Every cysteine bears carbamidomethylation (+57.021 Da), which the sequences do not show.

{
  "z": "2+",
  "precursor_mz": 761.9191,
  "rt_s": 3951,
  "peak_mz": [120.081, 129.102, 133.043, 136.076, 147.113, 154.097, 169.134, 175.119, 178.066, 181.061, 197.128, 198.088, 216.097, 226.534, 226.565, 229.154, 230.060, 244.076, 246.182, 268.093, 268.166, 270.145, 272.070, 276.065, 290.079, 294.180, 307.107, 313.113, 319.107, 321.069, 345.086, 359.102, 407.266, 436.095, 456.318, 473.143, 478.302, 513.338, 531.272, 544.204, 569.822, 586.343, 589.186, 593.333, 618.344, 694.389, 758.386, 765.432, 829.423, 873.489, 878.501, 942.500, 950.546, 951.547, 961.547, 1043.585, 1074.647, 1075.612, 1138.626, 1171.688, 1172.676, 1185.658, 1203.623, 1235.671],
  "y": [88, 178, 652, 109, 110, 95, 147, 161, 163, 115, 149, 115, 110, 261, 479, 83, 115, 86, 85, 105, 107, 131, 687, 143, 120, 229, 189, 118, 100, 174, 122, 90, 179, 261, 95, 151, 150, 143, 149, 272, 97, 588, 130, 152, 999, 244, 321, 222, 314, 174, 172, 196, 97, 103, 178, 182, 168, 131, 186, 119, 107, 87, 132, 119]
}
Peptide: STVPPVIAPLPEM(+15.99)R (likely, 80%)
Precursor neutral mass: 1521.824 Da
Fragment assignments:
| m/z | ion |
|---|---|
| 175.12 | y1 |
| 270.15 | b3-H2O |
| 294.18 | internal VPP |
| 407.27 | internal PPVI |
| 478.30 | internal PPVIA |
| 569.82 | y10++ |
| 586.34 | y11-CH4SO++ |
| 618.34 | y11++ |
| 694.39 | y6-CH4SO |
| 758.39 | y6 |
| 829.42 | y7 |
| 942.50 | y8 |
| 1138.63 | y10 |
| 1171.69 | y11-CH4SO |
| 1235.67 | y11 |

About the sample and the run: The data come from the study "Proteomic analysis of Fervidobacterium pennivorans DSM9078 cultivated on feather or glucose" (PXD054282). The material is from Fervidobacterium pennivorans DSM 9078. Sample details: strain: DSM 9078; genome: CP003260. Proteins were proteolysed with trypsin. The peptides were measured on Orbitrap Exploris 480.